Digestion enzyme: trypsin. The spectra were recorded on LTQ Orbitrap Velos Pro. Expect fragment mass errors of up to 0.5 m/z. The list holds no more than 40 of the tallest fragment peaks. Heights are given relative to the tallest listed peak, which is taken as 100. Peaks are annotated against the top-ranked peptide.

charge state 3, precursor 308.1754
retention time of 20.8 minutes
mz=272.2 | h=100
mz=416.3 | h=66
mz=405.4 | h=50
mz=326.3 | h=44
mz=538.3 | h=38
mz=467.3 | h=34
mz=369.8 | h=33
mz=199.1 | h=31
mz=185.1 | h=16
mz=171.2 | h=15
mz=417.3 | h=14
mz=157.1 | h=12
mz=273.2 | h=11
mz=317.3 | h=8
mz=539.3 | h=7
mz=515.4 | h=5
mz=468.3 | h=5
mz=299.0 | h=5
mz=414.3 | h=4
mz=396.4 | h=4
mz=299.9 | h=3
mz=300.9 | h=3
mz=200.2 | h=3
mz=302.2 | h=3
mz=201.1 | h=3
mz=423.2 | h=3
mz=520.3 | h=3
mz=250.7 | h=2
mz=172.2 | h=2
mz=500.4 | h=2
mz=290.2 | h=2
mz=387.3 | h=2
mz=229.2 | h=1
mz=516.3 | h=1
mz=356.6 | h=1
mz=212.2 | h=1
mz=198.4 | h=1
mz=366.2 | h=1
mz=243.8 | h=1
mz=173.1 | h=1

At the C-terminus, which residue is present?
R, that is, arginine.

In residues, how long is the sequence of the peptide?
The peptide has 8 residues.

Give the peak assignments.
272.2 -> y2 +PR; 250.7 -> y4^2 +LD; 369.8 -> y6^2 +TH; 405.4 -> y7^2 +A; 185.1 -> b2 +LA; 423.2 -> b4 +TH; 326.3 -> b6^2 +LD; 157.1 -> a2 or y1-H2O

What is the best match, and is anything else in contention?
LATHLDPR (high, 99%)

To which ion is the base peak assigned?
Ion y2 is the peak at m/z 272.2: the last 2 residues (PR), charge 1+.

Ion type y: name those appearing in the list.
y2, y4, y6 and y7.

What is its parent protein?
Carboxymuconolactone decarboxylase family protein (CAB90_00531, A0A2I7W3M6), residues 153 to 160 (other genes whose proteins hold it: 1).

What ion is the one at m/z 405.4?
m/z 405.4 is due to y7^2, that is, the last 7 residues (ATHLDPR), charge 2+.